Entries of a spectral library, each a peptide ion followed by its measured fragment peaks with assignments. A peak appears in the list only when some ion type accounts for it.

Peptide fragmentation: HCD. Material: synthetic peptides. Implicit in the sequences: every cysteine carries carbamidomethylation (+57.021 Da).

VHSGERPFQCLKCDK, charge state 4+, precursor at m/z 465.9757
110.071	100	imm(H)
120.081	6	imm(F)
129.102	67	y1-H2O
130.086	18	y1-NH3
133.043	21	imm(C(cam))
145.061	4	int(SG)
147.113	17	y1
209.140	15	a2
225.098	13	int(HS)
237.134	35	b2
262.138	10	y2
276.064	7	int(CD)
323.668	8	y5-NH3++
343.172	4	int(GER)
402.216	5	int(CLK)
404.159	11	y3-H2O
405.144	5	y3-NH3
422.170	41	y3
430.204	12	int(SGER)
441.208	11	y14++++
441.459	9	y14++++ M+1
532.254	6	y4-H2O
533.234	7	y4-NH3
542.256	9	y13+++
598.283	5	y9++
663.347	7	y5
769.368	5	y12++
812.881	4	y13++
823.380	6	y6
934.418	8	y7-NH3
Probability: 0.99

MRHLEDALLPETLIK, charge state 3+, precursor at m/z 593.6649
129.102	2	y1-H2O
147.113	3	y1
199.181	2	int(LL-CO)
227.102	2	int(PE)
227.175	1	int(LL)
260.197	1	y2
310.139	2	int(PET-H2O)
328.150	4	int(PET)
334.170	5	b5++
350.715	29	y6++
373.281	1	y3
391.684	25	b6++
407.257	6	y7++
418.197	1	b7-H2O++
425.209	3	b3
427.202	68	b7++
441.234	8	int(LPET)
474.329	5	y4
474.737	1	b8-H2O++
483.744	38	b8++
538.292	3	b4
540.287	12	b9++
554.318	7	int(PETLI)
603.372	3	y5
667.333	2	b5
682.415	2	y6-H2O
694.857	1	b12-H2O++
700.423	100	y6
703.858	1	b12++
782.359	7	b6
813.508	20	y7
853.398	29	b7
926.593	5	y8
938.486	3	a8
948.475	1	b8-H2O
966.482	38	b8
997.634	2	y9
1079.565	10	b9
1112.654	3	y10
Probability: 0.99

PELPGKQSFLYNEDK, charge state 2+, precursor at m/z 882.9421
120.080	4	imm(F)
129.102	36	y1-H2O
130.086	6	y1-NH3
136.075	11	imm(Y)
147.113	12	y1
186.124	11	int(GK)
199.108	43	a2
216.096	4	int(QS)
227.102	100	b2
235.107	4	int(SF)
244.093	4	int(NE)
244.130	3	y2-H2O
262.139	16	y2
278.113	4	int(YN)
283.176	21	int(PGK)
340.186	14	b3
348.193	3	int(SFL)
359.119	3	int(NED)
363.165	3	int(QSF)
373.171	11	y3-H2O
391.186	8	y3
407.156	2	int(YNE)
411.237	8	int(PGKQ)
488.200	5	y4-NH3
498.269	3	int(PGKQS)
505.228	14	y4
645.336	7	int(PGKQSF)
668.283	14	y5
713.365	7	y12++
781.373	9	y6
928.447	5	y7
984.498	2	b9
1015.472	11	y8
1125.508	3	y9-H2O
1126.517	7	y9-NH3
1143.544	6	y9
1328.668	4	y11
1408.696	4	y12-NH3
1425.705	12	y12
Probability: 0.99

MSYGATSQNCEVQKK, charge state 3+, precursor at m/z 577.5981
129.102	11	y1-H2O
136.076	24	imm(Y)
147.113	4	y1
191.085	27	a2
201.068	3	b2-H2O
219.079	25	b2
221.092	4	int(YG)
223.107	6	int(SY-CO)
251.101	2	int(SY)
275.207	5	y2
292.128	2	int(YGA)
308.124	4	int(SYG)
364.130	7	b3-H2O
379.161	2	int(SYGA)
403.265	4	y3
502.336	3	y4
504.907	6	y13+++
517.261	2	y8++
560.774	10	y9++
571.597	4	precursor-H2O+++
602.298	2	y10-H2O++
602.781	3	y10-NH3++
611.298	24	y10++
631.377	3	y5
638.304	2	y11-NH3++
646.816	21	y11++
666.324	6	y12-H2O++
666.817	7	y12-NH3++
675.326	86	y12++
747.853	5	y13-H2O++
748.349	8	y13-NH3++
756.858	100	y13++
791.377	12	y14-H2O++
791.866	9	y14-NH3++
800.374	95	y14++
905.447	8	y7
1033.504	3	y8
1120.540	8	y9
1221.588	4	y10
Probability: 0.99

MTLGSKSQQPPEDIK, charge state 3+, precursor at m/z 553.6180
129.102	55	y1-H2O
130.086	10	y1-NH3
147.113	22	y1
171.113	6	int(LG)
187.144	19	int(TL-CO)
205.100	41	a2
215.085	20	b2-H2O
215.138	8	int(TL)
216.134	9	int(SK)
233.095	28	b2
260.197	41	y2
273.156	5	int(GSK)
328.169	8	b3-H2O
342.129	8	int(PED)
349.690	6	y6++
375.227	6	y3
439.182	32	int(PPED)
585.312	6	y10++
601.321	25	y5
648.828	8	y12-NH3++
657.338	34	y12++
680.363	7	y6-H2O
698.371	100	y6
705.366	8	b7
713.880	39	y13++
764.405	21	y14++
809.406	10	y7-NH3
826.434	5	y7
937.463	5	y8-NH3
1041.519	17	y9
Probability: 0.99

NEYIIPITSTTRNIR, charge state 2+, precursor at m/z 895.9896
102.055	2	imm(E)
136.076	24	imm(Y)
175.119	13	y1
183.149	5	int(IP-CO)
211.143	3	int(IP)
216.097	10	a2
226.081	7	b2-H2O
228.134	2	int(NI)
244.092	56	b2
249.159	7	int(YI-CO)
277.154	6	int(YI)
288.202	2	y2
293.111	2	int(EY)
379.161	6	a3
385.220	2	y3-NH3
389.145	3	b3-H2O
390.129	6	b3-NH3
402.245	4	y3
407.155	100	b3
492.245	3	a4
520.238	11	b4
571.323	3	y10-NH3++
579.831	22	y10++
636.377	6	y11++
743.413	2	y6-NH3
774.441	9	y13++
830.448	4	y7-NH3
847.471	2	y7
887.478	6	precursor-NH3++
931.492	7	y8-NH3
948.527	2	y8
1044.577	4	y9-NH3
1141.634	41	y10-NH3
1158.657	28	y10
1254.720	7	y11-NH3
1271.729	6	y11
1367.805	4	y12-NH3
Probability: 0.99